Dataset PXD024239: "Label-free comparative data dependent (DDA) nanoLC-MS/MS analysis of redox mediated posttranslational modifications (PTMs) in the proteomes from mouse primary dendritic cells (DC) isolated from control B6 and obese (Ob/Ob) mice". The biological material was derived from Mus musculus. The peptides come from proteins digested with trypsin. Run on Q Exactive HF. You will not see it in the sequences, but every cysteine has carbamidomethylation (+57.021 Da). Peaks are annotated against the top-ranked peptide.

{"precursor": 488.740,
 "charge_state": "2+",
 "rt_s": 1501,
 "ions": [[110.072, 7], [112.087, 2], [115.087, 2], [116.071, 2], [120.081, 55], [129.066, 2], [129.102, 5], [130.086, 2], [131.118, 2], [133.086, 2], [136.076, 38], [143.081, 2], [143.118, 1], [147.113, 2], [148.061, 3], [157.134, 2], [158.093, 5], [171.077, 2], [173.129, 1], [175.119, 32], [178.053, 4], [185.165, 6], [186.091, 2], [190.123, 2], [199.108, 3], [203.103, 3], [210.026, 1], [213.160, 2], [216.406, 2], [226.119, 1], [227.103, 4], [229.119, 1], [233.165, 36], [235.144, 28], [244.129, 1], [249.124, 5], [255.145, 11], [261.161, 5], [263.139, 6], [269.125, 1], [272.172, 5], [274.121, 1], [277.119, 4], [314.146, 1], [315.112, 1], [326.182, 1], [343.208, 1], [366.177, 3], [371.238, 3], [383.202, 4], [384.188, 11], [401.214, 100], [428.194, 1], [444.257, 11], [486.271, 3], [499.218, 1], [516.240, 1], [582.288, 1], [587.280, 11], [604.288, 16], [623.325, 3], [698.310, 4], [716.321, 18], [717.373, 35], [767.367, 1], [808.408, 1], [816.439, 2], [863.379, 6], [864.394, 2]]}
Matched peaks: imm. R-NH3 = 112.087 | imm. F = 120.081 | y1-NH3 = 158.093 | y1 = 175.119 | internal PE-CO = 199.108 | internal PE = 227.103 | a2 = 233.165 | internal FE-CO = 249.124 | b2 = 261.161 | internal FE = 277.119 | y3-H2O = 383.202 | y3-NH3 = 384.188 | y3 = 401.214 | y4-NH3 = 499.218 | y4 = 516.240 | y5 = 587.280 | y6-H2O = 698.310 | y6 = 716.321 | y7 = 863.379
Peptide: LFEADPER
Match confidence: 99%
Modifications: none
Formula: C43H65N11O15
Theoretical neutral mass: 975.4662 Da
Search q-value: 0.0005
Termini: one end was not made by the enzyme
Order taken from the database: P6-E7